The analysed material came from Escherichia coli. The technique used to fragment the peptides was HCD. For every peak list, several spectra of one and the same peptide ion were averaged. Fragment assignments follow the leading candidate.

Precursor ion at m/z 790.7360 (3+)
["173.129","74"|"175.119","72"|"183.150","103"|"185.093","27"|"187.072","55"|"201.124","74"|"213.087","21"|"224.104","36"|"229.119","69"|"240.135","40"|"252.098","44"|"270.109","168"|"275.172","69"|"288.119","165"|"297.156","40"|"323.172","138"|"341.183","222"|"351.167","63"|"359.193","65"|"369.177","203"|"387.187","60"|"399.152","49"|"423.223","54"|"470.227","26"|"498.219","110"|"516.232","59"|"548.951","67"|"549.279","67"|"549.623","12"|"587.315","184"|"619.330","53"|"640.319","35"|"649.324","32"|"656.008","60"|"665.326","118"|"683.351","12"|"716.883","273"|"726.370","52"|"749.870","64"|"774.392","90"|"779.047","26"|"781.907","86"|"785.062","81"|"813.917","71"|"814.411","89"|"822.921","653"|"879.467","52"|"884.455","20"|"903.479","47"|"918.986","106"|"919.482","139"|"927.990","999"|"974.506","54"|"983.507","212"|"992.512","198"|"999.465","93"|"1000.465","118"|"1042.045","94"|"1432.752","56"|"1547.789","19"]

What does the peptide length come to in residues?
The peptide is 22 residues long.

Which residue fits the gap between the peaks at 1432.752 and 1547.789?
The residue mass of asparagine (N) with deamidation is 115.027, which matches the gap of 115.037.

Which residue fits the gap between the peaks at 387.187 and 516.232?
The gap equals 129.045 and corresponds to glutamate (E), which has a residue mass of 129.043.

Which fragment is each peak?
275.172 -> y3, 665.326 -> y6, 1432.752 -> y13, 716.883 -> y13++, 1547.789 -> y14, 774.392 -> y14++, 822.921 -> y15++, 879.467 -> y16++, 927.990 -> y17++, 992.512 -> y18++, 1042.045 -> y19++, 187.072 -> b2, 288.119 -> b3, 387.187 -> b4, 516.232 -> b5, 726.370 -> b7, 201.124 -> y2-NH3, 813.917 -> y15-H2O++, 814.411 -> y15-NH3++, 918.986 -> y17-H2O++, 919.482 -> y17-NH3++, 983.507 -> y18-H2O++, 270.109 -> b3-H2O, 369.177 -> b4-H2O, 498.219 -> b5-H2O, 359.193 -> a4, 785.062 -> parent-NH3+++, 185.093 -> internal-PN[+0.9840]-CO, 213.087 -> internal-PN[+0.9840], 229.119 -> internal-VE, 423.223 -> internal-PLPN[+0.9840]

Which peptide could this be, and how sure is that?
EGTVEPLPN[+0.9840]GKRLPTDFNEGAK
Est. probability: 99%